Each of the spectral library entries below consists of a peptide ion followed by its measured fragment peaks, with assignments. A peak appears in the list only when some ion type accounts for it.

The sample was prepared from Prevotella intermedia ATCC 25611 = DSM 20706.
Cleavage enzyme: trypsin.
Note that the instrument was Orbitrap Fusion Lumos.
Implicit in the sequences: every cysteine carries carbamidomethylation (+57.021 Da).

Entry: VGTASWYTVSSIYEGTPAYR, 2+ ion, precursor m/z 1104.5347
m=136.076 i=36 (Y immonium)
m=157.097 i=23 (b2)
m=159.076 i=35 (internal GT)
m=159.092 i=90 (W immonium)
m=175.119 i=121 (y1)
m=240.134 i=114 (b3-18)
m=246.124 i=39 (internal SW-28)
m=256.108 i=22 (internal SW-18)
m=258.145 i=79 (b3)
m=265.118 i=21 (internal YT)
m=274.119 i=109 (internal SW)
m=301.188 i=22 (a4)
m=311.172 i=67 (b4-18)
m=317.146 i=37 (internal GTAS)
m=321.156 i=42 (y2-17)
m=327.145 i=60 (internal ASW-18)
m=327.167 i=22 (internal GTPA)
m=329.182 i=37 (b4)
m=332.161 i=26 (internal PAY)
m=338.183 i=44 (y2)
m=345.156 i=36 (internal ASW)
m=350.150 i=35 (internal WY)
m=398.204 i=93 (b5-18)
m=416.215 i=29 (b5)
m=419.171 i=41 (internal SWY-18)
m=437.182 i=34 (internal SWY)
m=489.246 i=170 (y4-17)
m=506.273 i=392 (y4)
m=574.299 i=39 (a6)
m=584.283 i=113 (b6-18)
m=602.290 i=38 (b6)
m=607.320 i=57 (y5)
m=646.330 i=25 (y6-18)
m=664.342 i=380 (y6)
m=737.362 i=28 (a7)
m=747.346 i=68 (b7-18)
m=765.354 i=21 (b7)
m=775.373 i=20 (y7-18)
m=793.384 i=154 (y7)
m=848.394 i=70 (b8-18)
m=947.463 i=39 (b9-18)
m=956.447 i=424 (y8)
m=1069.531 i=165 (y9)
m=1156.563 i=350 (y10)
m=1225.584 i=58 (y11-18)
m=1243.595 i=1000 (y11)
m=1324.656 i=25 (y12-18)
m=1342.662 i=399 (y12)
m=1425.699 i=55 (y13-18)
m=1443.710 i=711 (y13)
m=1588.760 i=53 (y14-18)
m=1606.773 i=559 (y14)
m=1792.852 i=148 (y15)
m=1879.884 i=97 (y16)
P(correct): 99%